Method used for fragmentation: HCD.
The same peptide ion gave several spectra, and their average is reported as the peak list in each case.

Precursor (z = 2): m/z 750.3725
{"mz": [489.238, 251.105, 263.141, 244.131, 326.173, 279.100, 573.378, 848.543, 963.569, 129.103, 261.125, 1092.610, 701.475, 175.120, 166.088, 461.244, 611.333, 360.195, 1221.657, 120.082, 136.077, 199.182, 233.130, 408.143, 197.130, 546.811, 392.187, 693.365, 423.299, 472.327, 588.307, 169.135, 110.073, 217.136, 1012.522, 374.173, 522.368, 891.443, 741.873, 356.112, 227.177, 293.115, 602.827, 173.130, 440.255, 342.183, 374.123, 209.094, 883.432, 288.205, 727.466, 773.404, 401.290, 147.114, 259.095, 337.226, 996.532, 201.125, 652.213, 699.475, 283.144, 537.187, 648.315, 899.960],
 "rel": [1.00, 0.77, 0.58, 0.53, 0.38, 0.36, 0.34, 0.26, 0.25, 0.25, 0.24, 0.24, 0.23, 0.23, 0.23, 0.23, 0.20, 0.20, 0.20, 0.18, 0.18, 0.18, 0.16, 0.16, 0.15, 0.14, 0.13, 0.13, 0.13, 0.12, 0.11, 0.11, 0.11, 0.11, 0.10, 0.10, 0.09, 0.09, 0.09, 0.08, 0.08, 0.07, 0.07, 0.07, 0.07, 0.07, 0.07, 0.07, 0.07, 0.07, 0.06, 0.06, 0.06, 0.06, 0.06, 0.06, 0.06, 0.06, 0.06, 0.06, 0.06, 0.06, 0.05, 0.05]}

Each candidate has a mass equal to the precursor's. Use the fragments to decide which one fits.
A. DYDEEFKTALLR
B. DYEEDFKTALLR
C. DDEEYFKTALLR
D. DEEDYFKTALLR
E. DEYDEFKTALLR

B. How many b and y ions match? 11 for A, 16 for B, 8 for C, 9 for D and 11 for E.

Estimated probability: 99%
Assignments:
y1	175.12
y2	288.21
y3	401.29
y4	472.33
y5	573.38
y6	701.48
y7	848.54
y8	963.57
y9	1092.61
y9++	546.81
y10	1221.66
y10++	611.33
b2	279.10
b3	408.14
b4	537.19
b5	652.21
a2	251.11
int. EED-H2O	356.11
int. EED	374.12
F immonium	120.08
Y immonium	136.08